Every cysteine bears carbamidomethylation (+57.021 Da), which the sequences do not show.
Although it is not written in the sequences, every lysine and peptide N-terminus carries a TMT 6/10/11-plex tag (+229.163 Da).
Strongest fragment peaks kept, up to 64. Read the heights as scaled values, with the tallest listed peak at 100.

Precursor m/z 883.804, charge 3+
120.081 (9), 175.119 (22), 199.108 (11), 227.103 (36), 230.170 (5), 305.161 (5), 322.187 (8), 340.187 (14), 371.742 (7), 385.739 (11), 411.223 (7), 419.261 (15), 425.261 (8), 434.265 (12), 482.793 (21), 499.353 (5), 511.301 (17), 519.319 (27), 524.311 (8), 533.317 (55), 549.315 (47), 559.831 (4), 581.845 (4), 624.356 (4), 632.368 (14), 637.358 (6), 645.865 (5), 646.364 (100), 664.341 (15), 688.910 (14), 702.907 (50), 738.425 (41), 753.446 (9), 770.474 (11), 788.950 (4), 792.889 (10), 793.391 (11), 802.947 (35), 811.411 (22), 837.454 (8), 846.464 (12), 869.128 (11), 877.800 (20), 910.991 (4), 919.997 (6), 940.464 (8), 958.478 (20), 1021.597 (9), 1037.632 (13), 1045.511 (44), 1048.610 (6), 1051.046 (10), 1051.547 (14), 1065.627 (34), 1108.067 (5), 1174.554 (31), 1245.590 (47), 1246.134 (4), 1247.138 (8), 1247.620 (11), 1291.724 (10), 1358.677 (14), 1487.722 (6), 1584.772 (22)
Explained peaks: 175.12 (y1); 322.19 (y2); 549.32 (y4); 664.34 (y5); 811.41 (y6); 958.48 (y7); 1045.51 (y8); 1174.55 (y9); 1245.59 (y10); 1358.68 (y11); 1487.72 (y12); 1584.77 (y13); 792.89 (y13^2); 940.46 (y16^2); 499.35 (b2); 770.47 (b5); 385.74 (b5^2); 434.27 (b6^2); 482.79 (b7^2); 1065.63 (b8); 533.32 (b8^2); 581.85 (b9^2); 1291.72 (b10); 646.36 (b10^2); 702.91 (b11^2); 738.43 (b12^2); 802.95 (b13^2); 846.46 (b14^2); 920.00 (b15^2); 1051.05 (b17^2); 1108.07 (b18^2); 305.16 (y2-NH3); 753.45 (b5-NH3); 425.26 (b6-H2O^2); 524.31 (b8-H2O^2); 637.36 (b10-H2O^2); 837.45 (b14-H2O^2); 910.99 (b15-H2O^2); 1037.63 (a8); 877.80 (precursor-H2O^3); 199.11 (int. PT); 227.10 (int. PE); 340.19 (int. PEI); 411.22 (int. PEIA); 120.08 (Imm-F); 230.17 (cleaved tag); 793.39 (y13^2 M+1); 1051.55 (b17^2 M+1)
First choice: LRPSSPPTPEIAESFFDNLFR
Estimated probability: 0.99
Next best: none found
PTMs: only the fixed ones
Cleavages seen: 17 of 20
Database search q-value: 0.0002
Protein: DNA-directed RNA polymerase subunit beta (rpoB, A0ABX6NLD5)
Location: 369-389
Precursor neutral mass: 2648.390 Da
Residues the ladder does not order: L1-R2, P3-S5

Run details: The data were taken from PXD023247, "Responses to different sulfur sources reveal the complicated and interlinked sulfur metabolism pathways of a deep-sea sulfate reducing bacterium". Species sampled: Oceanidesulfovibrio marinus. The proteins were cleaved with trypsin. The fragmentation method was HCD, and the measurements were made on Q Exactive Plus.